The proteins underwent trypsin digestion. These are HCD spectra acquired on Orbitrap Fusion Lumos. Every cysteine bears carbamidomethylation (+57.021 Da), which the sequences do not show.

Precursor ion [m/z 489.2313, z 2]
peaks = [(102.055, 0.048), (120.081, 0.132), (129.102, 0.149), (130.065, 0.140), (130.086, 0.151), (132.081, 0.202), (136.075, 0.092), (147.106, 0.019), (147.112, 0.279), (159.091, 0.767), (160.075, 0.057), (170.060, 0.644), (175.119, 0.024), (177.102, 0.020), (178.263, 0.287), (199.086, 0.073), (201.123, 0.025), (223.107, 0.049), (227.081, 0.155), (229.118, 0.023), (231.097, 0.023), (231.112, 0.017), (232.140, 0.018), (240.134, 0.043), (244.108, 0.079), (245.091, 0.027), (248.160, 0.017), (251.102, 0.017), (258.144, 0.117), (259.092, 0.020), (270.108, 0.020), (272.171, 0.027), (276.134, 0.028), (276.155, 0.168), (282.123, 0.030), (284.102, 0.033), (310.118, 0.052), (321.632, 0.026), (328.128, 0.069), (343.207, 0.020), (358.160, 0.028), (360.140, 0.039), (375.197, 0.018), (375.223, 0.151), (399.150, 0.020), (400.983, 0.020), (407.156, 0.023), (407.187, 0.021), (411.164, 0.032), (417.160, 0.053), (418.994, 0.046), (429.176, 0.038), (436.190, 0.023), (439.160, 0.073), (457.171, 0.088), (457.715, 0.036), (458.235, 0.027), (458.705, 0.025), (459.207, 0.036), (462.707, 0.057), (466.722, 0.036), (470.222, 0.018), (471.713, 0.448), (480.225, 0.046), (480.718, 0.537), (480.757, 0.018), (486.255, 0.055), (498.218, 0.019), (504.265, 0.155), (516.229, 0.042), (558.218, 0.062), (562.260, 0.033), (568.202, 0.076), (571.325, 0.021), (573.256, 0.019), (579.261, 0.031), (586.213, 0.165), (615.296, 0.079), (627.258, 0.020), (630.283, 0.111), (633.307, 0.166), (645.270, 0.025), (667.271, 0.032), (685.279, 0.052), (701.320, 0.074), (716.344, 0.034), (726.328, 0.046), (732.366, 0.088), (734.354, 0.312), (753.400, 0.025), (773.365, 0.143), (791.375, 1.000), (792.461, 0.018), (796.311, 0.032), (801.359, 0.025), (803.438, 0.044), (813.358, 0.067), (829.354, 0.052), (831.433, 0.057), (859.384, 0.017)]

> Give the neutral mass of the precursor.
Subtract 1.00728 from the m/z and multiply the result by 2: 976.448 Da.

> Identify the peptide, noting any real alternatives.
WGTEEVEK - 99%

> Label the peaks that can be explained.
immonium E	102.055
y1-18	129.102
y1-17	130.086
y1	147.112
immonium W	159.091
internal-EV-28	201.123
internal-EV	229.118
internal-TE	231.097
b2	244.108
y2-18	258.144
internal-EE	259.092
y2	276.155
internal-EEV	358.160
internal-TEE	360.140
y3	375.223
internal-GTEE	417.160
internal-TEEV	459.207
parent-18^2+	480.225
parent-17^2+	480.718
y4-18	486.255
y4	504.265
y5-18	615.296
y5	633.307
y6-18	716.344
y6	734.354
y7-18	773.365
y7	791.375

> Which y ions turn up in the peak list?
y1, y2, y3, y4, y5, y6 and y7.

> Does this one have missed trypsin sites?
No, none.